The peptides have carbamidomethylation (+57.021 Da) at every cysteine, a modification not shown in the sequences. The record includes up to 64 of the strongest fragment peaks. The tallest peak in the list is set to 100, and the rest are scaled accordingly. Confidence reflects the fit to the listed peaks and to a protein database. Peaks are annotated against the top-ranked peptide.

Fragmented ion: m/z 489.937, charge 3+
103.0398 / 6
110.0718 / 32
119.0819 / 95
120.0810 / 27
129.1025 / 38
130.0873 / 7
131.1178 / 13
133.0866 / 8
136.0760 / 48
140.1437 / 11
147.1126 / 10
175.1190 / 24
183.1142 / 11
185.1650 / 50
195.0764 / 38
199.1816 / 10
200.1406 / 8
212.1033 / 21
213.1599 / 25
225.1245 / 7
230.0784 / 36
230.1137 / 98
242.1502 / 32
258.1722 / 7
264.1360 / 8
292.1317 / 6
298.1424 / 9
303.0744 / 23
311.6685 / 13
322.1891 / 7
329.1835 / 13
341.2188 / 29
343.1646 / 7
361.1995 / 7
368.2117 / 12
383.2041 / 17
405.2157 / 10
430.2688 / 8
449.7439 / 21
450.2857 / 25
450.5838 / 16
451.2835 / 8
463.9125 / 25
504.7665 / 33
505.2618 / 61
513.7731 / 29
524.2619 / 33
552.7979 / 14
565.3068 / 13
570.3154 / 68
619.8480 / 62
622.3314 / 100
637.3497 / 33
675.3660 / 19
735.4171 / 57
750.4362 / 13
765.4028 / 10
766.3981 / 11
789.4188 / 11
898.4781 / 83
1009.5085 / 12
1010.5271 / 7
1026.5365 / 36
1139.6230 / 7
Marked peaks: 175.1190 -> y1 | 322.1891 -> y2 | 450.2857 -> y3 | 565.3068 -> y4 | 622.3314 -> y5 | 311.6685 -> y5++ | 735.4171 -> y6 | 368.2117 -> y6++ | 898.4781 -> y7 | 449.7439 -> y7++ | 1026.5365 -> y8 | 513.7731 -> y8++ | 1139.6230 -> y9 | 619.8480 -> y10++ | 230.1137 -> b2 | 329.1835 -> b3 | 1009.5085 -> y8-NH3 | 504.7665 -> y8-H2O++ | 505.2618 -> y8-NH3++ | 675.3660 -> y11-NH3++ | 212.1033 -> b2-H2O | 185.1650 -> internal VL-CO | 213.1599 -> internal VL | 242.1502 -> internal LQ | 264.1360 -> internal QY-CO | 292.1317 -> internal QY | 341.2188 -> internal QVL | 405.2157 -> internal LQY | 120.0810 -> imm. F | 136.0760 -> imm. Y
Putative peptide: TQVLQYLGDKFR, 99%
Calculated monoisotopic mass: 1466.7882 Da; Explained intensity: 60%; Backbone bonds with an ion: 10 of 11; Measured neutral mass: 1466.789 Da; Order taken from the database: T1-Q2

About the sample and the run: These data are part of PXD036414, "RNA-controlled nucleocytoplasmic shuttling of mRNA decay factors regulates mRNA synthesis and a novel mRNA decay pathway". This sample is of Saccharomyces cerevisiae origin. The study asks how nucleocytoplasmic shuttling of the yeast mRNA decay factor Xrn1, imported by the karyopherin Kap120 through two nuclear localization sequences, controls mRNA synthesis and decay. Proteomics runs profile the interactome of FLAG-tagged Xrn1 purified from yeast. Sample conditions: treatment: anti-FLAG pull-down (bait Xrn1-FLAG); extract: SDS-PAGE in-gel tryptic digest. The sample was digested using trypsin. Measured on Q Exactive (HCD).